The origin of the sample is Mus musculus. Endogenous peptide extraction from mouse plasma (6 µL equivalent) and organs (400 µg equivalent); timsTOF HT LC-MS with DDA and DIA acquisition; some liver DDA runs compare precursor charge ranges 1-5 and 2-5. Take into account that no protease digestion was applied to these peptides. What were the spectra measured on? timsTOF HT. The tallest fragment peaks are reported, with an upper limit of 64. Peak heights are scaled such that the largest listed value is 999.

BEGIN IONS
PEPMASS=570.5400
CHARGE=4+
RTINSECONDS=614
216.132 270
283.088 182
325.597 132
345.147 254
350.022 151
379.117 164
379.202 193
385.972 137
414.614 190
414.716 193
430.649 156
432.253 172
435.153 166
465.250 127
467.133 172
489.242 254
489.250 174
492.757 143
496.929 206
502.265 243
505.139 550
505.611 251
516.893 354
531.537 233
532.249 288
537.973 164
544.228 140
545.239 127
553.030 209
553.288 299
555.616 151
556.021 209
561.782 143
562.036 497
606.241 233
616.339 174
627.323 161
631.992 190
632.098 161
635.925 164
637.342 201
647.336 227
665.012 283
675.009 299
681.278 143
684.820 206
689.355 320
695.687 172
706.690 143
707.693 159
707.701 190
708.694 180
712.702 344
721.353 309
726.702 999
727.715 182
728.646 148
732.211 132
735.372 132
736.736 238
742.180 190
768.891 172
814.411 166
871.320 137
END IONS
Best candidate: TGGAVDRLTDTSKYTGSHKER, probability 90%
Elemental formula: C94H155N31O35
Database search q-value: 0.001
Protein match: Tubulin polymerization-promoting protein family member 3 (Tppp3, Q9CRB6)
Position in protein: 118-138
Order not shown by the fragments: G3-A4, D6-D10, T11-S12, T15-H18, K19-R21
Fragment matches:
726.702 → y20+++
553.288 → y9++
665.012 → y17+++
489.242 → y8++
647.336 → y11++
631.992 → y16+++
489.250 → b14+++
432.253 → y3+
814.411 → y7+
707.693 → y19+++